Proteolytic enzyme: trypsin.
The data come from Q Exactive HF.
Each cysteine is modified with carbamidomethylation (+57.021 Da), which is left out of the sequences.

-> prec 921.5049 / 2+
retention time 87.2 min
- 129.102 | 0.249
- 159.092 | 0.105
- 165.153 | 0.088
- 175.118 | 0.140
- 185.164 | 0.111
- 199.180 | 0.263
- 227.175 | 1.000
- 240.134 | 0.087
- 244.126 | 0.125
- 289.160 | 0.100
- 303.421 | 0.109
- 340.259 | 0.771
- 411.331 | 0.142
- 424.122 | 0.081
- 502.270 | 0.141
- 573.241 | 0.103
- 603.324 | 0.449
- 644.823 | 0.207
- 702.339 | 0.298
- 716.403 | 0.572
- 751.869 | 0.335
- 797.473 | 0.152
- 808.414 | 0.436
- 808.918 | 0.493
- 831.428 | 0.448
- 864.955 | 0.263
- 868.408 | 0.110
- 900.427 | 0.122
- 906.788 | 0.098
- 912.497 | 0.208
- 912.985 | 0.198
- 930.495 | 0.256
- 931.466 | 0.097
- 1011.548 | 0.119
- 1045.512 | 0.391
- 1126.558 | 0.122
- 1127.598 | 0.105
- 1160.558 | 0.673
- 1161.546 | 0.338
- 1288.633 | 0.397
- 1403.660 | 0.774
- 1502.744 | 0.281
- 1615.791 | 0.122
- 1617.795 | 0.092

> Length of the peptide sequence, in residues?
16 residues in total.

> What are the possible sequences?
ILLVDKDDVDITNVNR (99%)

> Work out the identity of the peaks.
175.118 → y1
199.180 → a2
227.175 → b2
244.126 → int DK
289.160 → y2
340.259 → b3
502.270 → y4
603.324 → y5
644.823 → y11++
702.339 → y12++
716.403 → y6
751.869 → y13++
797.473 → b7
808.414 → y14++
808.918 → y14++ isotope
831.428 → y7
864.955 → y15++
912.497 → b8
912.985 → p-NH3++
930.495 → y8
1045.512 → y9
1160.558 → y10
1288.633 → y11
1403.660 → y12
1502.744 → y13